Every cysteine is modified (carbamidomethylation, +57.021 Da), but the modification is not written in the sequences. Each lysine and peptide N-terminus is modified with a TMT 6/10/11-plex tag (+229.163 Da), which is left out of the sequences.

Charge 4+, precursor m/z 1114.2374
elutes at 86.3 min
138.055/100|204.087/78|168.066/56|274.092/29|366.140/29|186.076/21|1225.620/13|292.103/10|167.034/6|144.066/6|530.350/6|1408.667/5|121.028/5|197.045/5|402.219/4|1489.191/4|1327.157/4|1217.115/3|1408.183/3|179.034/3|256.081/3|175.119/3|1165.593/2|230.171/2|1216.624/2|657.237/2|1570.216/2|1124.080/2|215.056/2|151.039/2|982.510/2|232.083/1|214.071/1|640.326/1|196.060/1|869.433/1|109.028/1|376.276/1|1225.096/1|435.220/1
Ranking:
1. GDTHTQIMQGLGFN(+2204.77)LTER selected as M+2 (90%)
Modified residues: an N-glycan of composition HexNAc4Hex5NeuAc2 on N14
Elemental formula: C177[13C]4H292N33[15N]O92S
Monoisotopic mass: 4450.9041 Da
Explained intensity: 86%
Backbone bonds with an ion: 5 of 17
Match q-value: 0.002
Precursor neutral mass: 4452.920 Da (M+2 peak)
Order not shown by the fragments: G1-D2, T3-H4, T5-Q6, M8-E17
Fragment assignments: y1 = 175.119; b2 = 402.219; b4 = 640.326; b6 = 869.433; b6^2 = 435.220; b7 = 982.510; HexNAc fragment = 138.055; HexNAc fragment = 144.066; HexNAc-2H2O = 168.066; HexNAc-H2O = 186.076; HexNAc = 204.087; NeuAc-H2O = 274.092; NeuAc = 292.103; HexHexNAc = 366.140; HexHexNAcNeuAc = 657.237; Y0^2 = 1124.080; Y1^2 = 1225.620; Y2^2 = 1327.157; Y3^2 = 1408.183; intact tag = 230.171

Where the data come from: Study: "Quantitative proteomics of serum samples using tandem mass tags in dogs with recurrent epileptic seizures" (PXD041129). This sample is of Canis lupus origin. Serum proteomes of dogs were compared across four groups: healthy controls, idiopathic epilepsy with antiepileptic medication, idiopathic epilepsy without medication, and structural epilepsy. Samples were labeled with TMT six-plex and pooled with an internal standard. Recorded for this sample: material: serum. Protease: trypsin. The mass spectrometer used for acquisition was Q Exactive.